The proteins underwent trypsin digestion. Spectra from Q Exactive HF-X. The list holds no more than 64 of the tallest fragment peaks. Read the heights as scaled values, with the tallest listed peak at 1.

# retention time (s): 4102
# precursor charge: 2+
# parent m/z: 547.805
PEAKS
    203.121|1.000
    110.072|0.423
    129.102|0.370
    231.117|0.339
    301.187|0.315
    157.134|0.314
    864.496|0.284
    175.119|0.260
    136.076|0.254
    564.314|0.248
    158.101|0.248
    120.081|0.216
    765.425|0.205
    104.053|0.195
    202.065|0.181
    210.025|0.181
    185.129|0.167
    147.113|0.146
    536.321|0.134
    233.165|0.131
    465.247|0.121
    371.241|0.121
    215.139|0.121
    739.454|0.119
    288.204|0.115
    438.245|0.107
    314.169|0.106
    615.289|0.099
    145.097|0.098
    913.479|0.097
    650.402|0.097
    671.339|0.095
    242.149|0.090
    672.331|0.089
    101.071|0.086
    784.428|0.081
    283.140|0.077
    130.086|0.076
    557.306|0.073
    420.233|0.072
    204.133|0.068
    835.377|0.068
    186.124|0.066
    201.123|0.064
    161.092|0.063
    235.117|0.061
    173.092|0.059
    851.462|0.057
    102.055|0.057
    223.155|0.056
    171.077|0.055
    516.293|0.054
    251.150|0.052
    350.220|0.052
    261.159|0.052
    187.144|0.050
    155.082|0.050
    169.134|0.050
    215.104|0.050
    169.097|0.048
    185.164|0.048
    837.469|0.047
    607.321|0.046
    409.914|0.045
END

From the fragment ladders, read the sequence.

Converting the precursor at m/z 547.805 (2+) to neutral mass gives 1093.595 Da.

y ions read from the C-terminal end; the starting point is water plus a proton (19.018):
y1 147.113: +128.095 = K
y2 204.133: +57.020 = G
y3 301.187: +97.054 = P
y4 438.245: +137.058 = H
y6 650.402: +212.157 = possibly L/I + V
y7 765.425: +115.023 = D
y8 864.496: +99.071 = V
Interval from the last y ion to the full peptide (MH+): 230.11 = possibly E + T, or M + V

The steps fix {230.11}VD{212.157}HPGK, where a mass stands for residues that they leave open.

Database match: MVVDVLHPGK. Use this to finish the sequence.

230.11 Da is MV, whose residues add up to 230.109.
212.157 Da is VL, whose residues add up to 212.152.
Peptide mass: 1093.595 Da (calculated).

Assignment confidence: confident
Fragment annotation: imm. M = 104.053; imm. H = 110.072; y1-H2O = 129.102; y1-NH3 = 130.086; y1 = 147.113; y2-H2O = 186.124; a2 = 203.121; y2 = 204.133; b2 = 231.117; y3 = 301.187; int. VVD = 314.169; int. VLH = 350.220; y4-H2O = 420.233; y4 = 438.245; int. DVLH = 465.247; y6 = 650.402; y7 = 765.425; y8 = 864.496